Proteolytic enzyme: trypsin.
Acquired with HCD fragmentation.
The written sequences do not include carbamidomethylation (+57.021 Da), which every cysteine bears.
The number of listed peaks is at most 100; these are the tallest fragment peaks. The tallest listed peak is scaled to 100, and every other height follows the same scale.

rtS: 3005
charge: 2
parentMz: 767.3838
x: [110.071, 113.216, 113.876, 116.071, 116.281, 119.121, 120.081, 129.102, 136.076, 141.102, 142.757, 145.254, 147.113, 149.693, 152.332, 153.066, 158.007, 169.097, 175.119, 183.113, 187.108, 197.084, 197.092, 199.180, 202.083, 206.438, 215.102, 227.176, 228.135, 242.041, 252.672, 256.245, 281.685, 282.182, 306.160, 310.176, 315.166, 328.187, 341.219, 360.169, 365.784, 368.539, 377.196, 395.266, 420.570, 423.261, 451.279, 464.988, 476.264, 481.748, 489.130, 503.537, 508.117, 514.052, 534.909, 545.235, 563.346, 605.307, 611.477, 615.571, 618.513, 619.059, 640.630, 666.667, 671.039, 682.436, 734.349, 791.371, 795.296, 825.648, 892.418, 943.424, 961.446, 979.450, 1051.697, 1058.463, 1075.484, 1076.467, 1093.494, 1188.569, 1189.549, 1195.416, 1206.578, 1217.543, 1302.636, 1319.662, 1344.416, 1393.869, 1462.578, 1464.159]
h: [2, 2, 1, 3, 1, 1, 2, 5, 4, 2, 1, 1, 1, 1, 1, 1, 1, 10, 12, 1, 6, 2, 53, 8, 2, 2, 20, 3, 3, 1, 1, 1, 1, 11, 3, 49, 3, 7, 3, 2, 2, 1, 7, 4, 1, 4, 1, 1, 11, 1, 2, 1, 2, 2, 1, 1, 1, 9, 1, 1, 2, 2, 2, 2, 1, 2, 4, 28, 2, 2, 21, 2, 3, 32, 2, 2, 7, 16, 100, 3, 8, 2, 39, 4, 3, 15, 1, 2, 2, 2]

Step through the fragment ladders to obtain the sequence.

For the precursor at m/z 767.3838 in charge state 2+, the neutral mass is 1532.753 Da.

y series, C-terminal end first, starting from the mass of water plus a proton (19.018):
y1 175.119: +156.101 = R
y2 306.160: +131.041 = M
y3 377.196: +71.036 = A
y4 476.264: +99.068 = V
y5 605.307: +129.043 = E
y6 734.349: +129.042 = E
y7 791.371: +57.022 = G
y8 892.418: +101.047 = T
y9 979.450: +87.032 = S
y10 1093.494: +114.044 = N
y11 1206.578: +113.084 = L/I
y12 1319.662: +113.084 = L/I
Intact peptide (MH+) less the final y ion: 214.10 = possibly D + V (order not shown)

The b series is read from the N-terminus and starts from a proton (1.007):
b2 215.102: +214.095 = possibly D + V (order not shown)
b3 328.187: +113.085 = L/I

Partial sequence: [214.095 Da]LLNSTGEEVAMR. Read L as L or I.

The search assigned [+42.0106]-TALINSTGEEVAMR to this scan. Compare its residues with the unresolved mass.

214.095 = [+42.0106]-TA (calculated 214.095)
The whole peptide comes to 1532.750 Da, against 1532.753 measured.

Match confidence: 99%
Marked peaks: a1 = 116.07 | y1 = 175.12 | a2 = 187.11 | b2-H2O = 197.09 | int(LI-CO) = 199.18 | int(NS) = 202.08 | b2 = 215.10 | int(LI) = 227.18 | int(IN) = 228.14 | y2 = 306.16 | b3-H2O = 310.18 | int(INS) = 315.17 | b3 = 328.19 | int(LIN) = 341.22 | y3-NH3 = 360.17 | y3 = 377.20 | b4-H2O = 423.26 | y4 = 476.26 | y5 = 605.31 | y6 = 734.35 | y7 = 791.37 | y8 = 892.42 | y9-H2O = 961.45 | y9 = 979.45 | y10-H2O = 1075.48 | y10-NH3 = 1076.47 | y10 = 1093.49 | y11-H2O = 1188.57 | y11-NH3 = 1189.55 | y11 = 1206.58 | y12-NH3 = 1302.64 | y12 = 1319.66